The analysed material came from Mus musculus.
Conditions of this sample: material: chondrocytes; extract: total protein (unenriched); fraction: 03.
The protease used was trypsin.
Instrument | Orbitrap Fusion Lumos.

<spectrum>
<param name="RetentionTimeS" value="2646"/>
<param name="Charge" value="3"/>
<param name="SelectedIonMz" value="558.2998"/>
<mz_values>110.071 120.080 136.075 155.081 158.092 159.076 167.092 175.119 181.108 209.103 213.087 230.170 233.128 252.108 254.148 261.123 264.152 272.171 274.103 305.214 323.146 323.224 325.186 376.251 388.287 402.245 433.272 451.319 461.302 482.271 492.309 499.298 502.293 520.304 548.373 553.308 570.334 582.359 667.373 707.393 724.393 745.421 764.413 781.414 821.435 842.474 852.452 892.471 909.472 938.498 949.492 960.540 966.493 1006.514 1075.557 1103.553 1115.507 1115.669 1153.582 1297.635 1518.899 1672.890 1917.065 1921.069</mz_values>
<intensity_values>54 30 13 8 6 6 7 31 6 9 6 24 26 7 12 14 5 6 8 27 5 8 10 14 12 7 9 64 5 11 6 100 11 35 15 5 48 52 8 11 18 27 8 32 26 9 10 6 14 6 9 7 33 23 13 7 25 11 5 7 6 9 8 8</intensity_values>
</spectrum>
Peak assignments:
499.298 y5
110.071 Imm-H
570.334 y6
520.304 b3
966.493 b9
781.414 b6
175.119 y1
120.080 Imm-F
305.214 cleaved tag
821.435 y9
1006.514 y12
724.393 b5
909.472 b8
376.251 b1
1075.557 a10
254.148 int PGV
707.393 y7
502.293 b3-H2O
482.271 y5-NH3
852.452 b7
325.186 int APGV
433.272 b2
1672.890 parent
949.492 y11
209.103 int HA
667.373 b4
764.413 y8
155.081 int PG
1103.553 b10
252.108 int GGH
1297.635 y15
402.245 y4
181.108 int HA-CO
158.092 y1-NH3
938.498 a9
492.309 a3
892.471 y10
1153.582 y13
553.308 y6-NH3
323.146 int AGGH
Best candidate: (tmtpro)-AGSFGGAGGHAPGVAR
Confidence: confident, 99%
Modified residues: a TMTpro tag on the N-terminus
Theoretical neutral mass: 1671.8766 Da
Bond coverage: 13 of 15
From protein: Heterogeneous nuclear ribonucleoprotein M (Hnrnpm, Q9D0E1)
Position in protein: 634-649
Species: Mus musculus
Neutral mass: 1671.878 Da